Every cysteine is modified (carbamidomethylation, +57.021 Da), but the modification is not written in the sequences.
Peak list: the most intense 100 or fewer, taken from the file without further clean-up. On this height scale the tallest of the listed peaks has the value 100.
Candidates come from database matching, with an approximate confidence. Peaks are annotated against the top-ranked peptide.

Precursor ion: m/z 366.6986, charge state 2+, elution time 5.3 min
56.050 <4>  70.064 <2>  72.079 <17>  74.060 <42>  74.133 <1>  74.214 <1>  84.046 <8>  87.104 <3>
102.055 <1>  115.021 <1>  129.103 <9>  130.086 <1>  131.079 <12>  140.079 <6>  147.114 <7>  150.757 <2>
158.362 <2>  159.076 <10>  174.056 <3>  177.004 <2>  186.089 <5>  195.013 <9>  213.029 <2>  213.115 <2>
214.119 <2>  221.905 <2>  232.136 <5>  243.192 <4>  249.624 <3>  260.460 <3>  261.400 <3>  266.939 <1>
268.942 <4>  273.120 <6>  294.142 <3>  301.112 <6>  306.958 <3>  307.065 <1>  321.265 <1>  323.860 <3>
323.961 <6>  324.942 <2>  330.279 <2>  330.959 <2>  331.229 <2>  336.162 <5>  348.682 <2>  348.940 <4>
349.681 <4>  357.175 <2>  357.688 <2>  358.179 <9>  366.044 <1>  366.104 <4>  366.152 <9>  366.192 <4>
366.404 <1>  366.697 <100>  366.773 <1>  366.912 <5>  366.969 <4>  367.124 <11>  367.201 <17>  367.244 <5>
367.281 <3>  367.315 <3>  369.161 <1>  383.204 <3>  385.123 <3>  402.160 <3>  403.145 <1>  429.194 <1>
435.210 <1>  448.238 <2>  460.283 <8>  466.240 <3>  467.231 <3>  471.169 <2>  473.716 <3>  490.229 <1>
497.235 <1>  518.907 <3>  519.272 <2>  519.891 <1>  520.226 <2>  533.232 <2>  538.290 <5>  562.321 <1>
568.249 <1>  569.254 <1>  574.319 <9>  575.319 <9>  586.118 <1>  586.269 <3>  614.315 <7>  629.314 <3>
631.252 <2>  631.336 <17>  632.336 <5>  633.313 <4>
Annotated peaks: 147.114 (y1 +K), 331.229 (y3 +LA), 460.283 (y4 +E), 574.319 (y5 +N), 631.336 (y6 +G), 159.076 (b2 +TG), 273.120 (b3 +N), 402.160 (b4 +E), 129.103 (y1-H2O), 130.086 (y1-NH3), 614.315 (y6-NH3), 497.235 (b5-H2O), 569.254 (b6-NH3), 74.060 (a1), 131.079 (a2), 357.688 (parent-H2O²⁺), 358.179 (parent-NH3²⁺), 366.697 (parent²⁺), 301.112 (int GNE), 357.175 (int NEL), 102.055 (immonium E), 632.336 (y6 iso1)
Top hit: TGNELAK - fairly confident
Mods: none; Molecular formula: C30H53N9O12; Calculated monoisotopic mass: 731.3814 Da; Error: +1.7 ppm; Backbone bonds with an ion: 5 of 6; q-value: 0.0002; Measured neutral mass: 731.383 Da

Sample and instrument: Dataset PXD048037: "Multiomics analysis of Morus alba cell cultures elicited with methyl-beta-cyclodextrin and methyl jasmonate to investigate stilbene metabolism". Sample origin: Morus alba. The sample: material: suspension culture cells; extract: total protein, phenol extraction, tryptic digest; time: 72 h. Protease for the digest: trypsin. Fragmentation was carried out by CID, with 6550 iFunnel Q-TOF LC/MS as the instrument.